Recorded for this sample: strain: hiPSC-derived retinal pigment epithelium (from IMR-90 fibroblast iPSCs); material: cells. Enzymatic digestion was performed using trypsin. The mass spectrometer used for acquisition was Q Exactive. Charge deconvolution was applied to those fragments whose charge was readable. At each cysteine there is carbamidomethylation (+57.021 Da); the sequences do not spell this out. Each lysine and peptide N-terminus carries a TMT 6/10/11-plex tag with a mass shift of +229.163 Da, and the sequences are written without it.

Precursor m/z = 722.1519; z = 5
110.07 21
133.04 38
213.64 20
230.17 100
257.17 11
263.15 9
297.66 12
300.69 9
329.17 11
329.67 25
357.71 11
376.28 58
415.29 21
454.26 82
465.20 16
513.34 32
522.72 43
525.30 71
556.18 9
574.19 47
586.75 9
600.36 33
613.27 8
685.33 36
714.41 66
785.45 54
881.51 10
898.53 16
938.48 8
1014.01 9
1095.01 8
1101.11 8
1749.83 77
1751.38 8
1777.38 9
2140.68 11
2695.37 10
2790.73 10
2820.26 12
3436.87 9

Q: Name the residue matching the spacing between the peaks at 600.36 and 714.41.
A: Spacing 114.05 -> asparagine (N), residue mass 114.04.

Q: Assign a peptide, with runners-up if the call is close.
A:
1) SHACEN[Deamidated]DQYGKPGGCSDICLLANSHK (confidence 0.95)

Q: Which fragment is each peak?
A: y1 (376.28), y2 (513.34), y2++ (257.17), y3 (600.36), y3++ (300.69), y4 (714.41), y4++ (357.71), y5 (785.45), y6 (898.53), b2 (454.26), b3 (525.30), b3++ (263.15), b4 (685.33), b6++ (465.20), b7++ (522.72), b8++ (586.75), b11 (1749.83), y6-NH3 (881.51), GK internal (415.29), PGGCSD internal (574.19), H immonium (110.07), C(cam) immonium (133.04), cleaved tag (230.17)

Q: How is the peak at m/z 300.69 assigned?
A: That peak, m/z 300.69, is y3++: the last 3 residues (SHK), charge 2+.